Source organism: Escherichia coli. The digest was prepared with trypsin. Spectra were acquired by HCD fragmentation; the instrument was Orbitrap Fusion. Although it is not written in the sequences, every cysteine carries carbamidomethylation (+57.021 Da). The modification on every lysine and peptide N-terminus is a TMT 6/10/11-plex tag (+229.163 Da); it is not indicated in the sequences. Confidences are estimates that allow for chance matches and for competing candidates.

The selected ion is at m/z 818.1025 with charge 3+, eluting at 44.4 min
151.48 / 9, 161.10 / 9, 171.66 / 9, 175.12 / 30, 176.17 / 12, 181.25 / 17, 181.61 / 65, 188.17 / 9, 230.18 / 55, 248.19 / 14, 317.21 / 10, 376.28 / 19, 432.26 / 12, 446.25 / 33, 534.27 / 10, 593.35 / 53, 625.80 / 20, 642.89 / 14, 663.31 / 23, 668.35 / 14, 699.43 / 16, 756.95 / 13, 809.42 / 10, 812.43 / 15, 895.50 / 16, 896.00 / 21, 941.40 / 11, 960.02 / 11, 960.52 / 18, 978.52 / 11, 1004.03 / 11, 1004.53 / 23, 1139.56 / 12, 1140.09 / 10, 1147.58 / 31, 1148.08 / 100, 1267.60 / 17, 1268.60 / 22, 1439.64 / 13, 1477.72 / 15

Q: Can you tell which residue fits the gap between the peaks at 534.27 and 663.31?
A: The gap is 129.04, which matches glutamate (E), residue mass 129.04.

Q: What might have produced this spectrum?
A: SEPIKGDVLNYDEVMER
Est. probability: 99%

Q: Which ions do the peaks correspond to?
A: 175.12 = y1 | 317.21 = b1 | 446.25 = b2 | 534.27 = y4 | 593.35 = b7^2 | 642.89 = b8^2 | 663.31 = y5 | 699.43 = b9^2 | 812.43 = prec-NH3^3 | 895.50 = b12^2 | 896.00 = b12^2 M+1 | 941.40 = y7 | 960.02 = b13^2 | 960.52 = b13^2 M+1 | 1004.03 = y15^2 | 1004.53 = y15^2 M+1 | 1267.60 = y10 | 1268.60 = y10 M+1 | 1439.64 = y12

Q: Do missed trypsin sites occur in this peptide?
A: 1, namely after K5.